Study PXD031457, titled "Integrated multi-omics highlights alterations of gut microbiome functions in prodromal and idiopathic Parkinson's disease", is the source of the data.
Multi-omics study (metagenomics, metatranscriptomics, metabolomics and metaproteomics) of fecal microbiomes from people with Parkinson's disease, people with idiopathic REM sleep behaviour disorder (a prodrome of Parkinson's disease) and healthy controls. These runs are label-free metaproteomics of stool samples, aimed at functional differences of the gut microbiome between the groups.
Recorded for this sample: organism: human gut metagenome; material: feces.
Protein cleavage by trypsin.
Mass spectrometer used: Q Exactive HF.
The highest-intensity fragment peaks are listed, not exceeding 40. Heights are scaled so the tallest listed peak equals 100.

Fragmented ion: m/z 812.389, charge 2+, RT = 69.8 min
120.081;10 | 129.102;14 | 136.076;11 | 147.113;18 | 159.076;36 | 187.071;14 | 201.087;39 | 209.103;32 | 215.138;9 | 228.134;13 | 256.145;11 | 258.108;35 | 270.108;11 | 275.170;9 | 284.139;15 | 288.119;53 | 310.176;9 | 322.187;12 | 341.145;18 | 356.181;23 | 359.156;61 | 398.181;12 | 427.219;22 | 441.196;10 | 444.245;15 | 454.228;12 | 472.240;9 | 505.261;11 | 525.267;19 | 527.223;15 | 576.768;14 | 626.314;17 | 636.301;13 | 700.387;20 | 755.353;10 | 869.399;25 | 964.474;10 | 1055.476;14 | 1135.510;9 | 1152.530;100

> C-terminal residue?
It is lysine (K).

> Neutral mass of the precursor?
1622.763 Da, i.e. (m/z − 1.00728) × 2.

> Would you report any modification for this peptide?
Negative.

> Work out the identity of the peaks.
147.113 y1 +K, 310.176 y2 +Y, 525.267 y4 +SQ, 626.314 y5 +T, 755.353 y6 +E, 1055.476 y8 +WN, 1152.530 y9 +P, 576.768 y9^2+, 159.076 b2 +TG, 288.119 b3 +E, 359.156 b4 +A, 472.240 b5 +L, 129.102 y1-18, 1135.510 y9-17, 270.108 b3-18, 341.145 b4-18, 454.228 b5-18, 444.245 a5, 187.071 GE internal, 201.087 EA internal, 256.145 PW-28 internal, 258.108 GEA internal, 284.139 PW internal, 398.181 PWN internal, 527.223 PWNE internal, 136.076 Y immonium

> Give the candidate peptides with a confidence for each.
1. TGEALPWNETSQYK (99%)

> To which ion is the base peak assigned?
At m/z 1152.530 the ion is y9, which denotes the last 9 residues (PWNETSQYK), charge 1+.

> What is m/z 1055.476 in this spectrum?
You are looking at y8 at m/z 1055.476, which corresponds to the last 8 residues (WNETSQYK), charge 1+.